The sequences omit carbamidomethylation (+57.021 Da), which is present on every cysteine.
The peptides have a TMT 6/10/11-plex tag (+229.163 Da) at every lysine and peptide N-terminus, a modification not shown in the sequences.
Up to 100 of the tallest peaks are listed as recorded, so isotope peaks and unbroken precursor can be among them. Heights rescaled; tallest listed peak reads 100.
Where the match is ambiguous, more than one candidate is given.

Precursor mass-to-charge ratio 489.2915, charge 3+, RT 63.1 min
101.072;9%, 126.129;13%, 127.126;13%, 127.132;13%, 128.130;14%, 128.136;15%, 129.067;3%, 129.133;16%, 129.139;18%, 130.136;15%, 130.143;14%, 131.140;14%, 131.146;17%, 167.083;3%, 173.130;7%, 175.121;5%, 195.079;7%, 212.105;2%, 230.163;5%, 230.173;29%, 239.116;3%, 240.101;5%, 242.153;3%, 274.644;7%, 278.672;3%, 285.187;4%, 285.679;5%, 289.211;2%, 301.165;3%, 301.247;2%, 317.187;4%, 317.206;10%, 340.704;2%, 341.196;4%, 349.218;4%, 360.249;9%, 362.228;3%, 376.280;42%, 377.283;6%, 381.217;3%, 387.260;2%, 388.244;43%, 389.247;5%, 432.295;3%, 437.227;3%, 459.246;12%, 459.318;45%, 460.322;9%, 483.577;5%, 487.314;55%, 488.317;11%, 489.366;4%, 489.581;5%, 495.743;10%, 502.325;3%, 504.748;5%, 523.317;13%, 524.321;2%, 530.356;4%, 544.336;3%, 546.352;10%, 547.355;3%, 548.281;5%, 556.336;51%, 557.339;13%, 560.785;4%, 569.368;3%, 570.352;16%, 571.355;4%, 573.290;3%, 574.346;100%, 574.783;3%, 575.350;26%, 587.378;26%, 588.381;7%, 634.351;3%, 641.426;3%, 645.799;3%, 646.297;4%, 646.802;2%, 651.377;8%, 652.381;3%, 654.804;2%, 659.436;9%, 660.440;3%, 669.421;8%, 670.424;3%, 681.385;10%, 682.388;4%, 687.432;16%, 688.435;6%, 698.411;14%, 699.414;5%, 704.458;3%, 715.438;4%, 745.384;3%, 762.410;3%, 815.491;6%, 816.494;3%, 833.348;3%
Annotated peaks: 574.346 = b4, 487.314 = b3, 556.336 = b4-H2O, 459.318 = a3, 388.244 = b2, 376.280 = y1, 230.173 = tag ion, 575.350 = b4 isotope, 587.378 = y3-CH4SO, 129.139 = reporter ion, 131.146 = reporter ion, 129.133 = reporter ion, 687.432 = b5, 130.136 = reporter ion, 128.136 = reporter ion, 131.140 = reporter ion, 130.143 = reporter ion, 128.130 = reporter ion, 126.129 = reporter ion, 127.126 = reporter ion, 523.317 = y2, 127.132 = reporter ion, 557.339 = b4-H2O isotope, 488.317 = b3 isotope, 317.206 = b1, 546.352 = a4, 101.072 = imm(Q), 659.436 = a5, 360.249 = a2, 460.322 = a3 isotope, 651.377 = y3, 669.421 = b5-H2O, 588.381 = y3-CH4SO isotope, 377.283 = y1 isotope, 815.491 = b6, 688.435 = b5 isotope, 389.247 = b2 isotope, 715.438 = y4-CH4SO, 634.351 = y3-NH3, 670.424 = b5-H2O isotope, 660.440 = a5 isotope, 762.410 = y4-NH3, 816.494 = b6 isotope, 652.381 = y3 isotope, 547.355 = a4 isotope, 242.153 = internal LQ, 524.321 = y2 isotope, 289.211 = a1
Hits:
* SAVSLQQM[Oxidation]K - 99%
Formula: C57[13C]8H114N14[15N]2O19S
Calculated mass: 1464.8376 Da
Precursor mass error: +10.3 ppm
Precursor neutral mass: 1464.853 Da
Residues the ladder does not order: none

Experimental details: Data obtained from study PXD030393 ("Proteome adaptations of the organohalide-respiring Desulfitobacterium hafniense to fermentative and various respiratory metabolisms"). The sample was sourced from Desulfitobacterium hafniense DCB-2. The sample: strain: DCB-2; material: cells; extract: OFF-Gel peptide fraction; fraction: 12. The peptides come from proteins digested with trypsin. Instrument and fragmentation method: Orbitrap Fusion Lumos, HCD.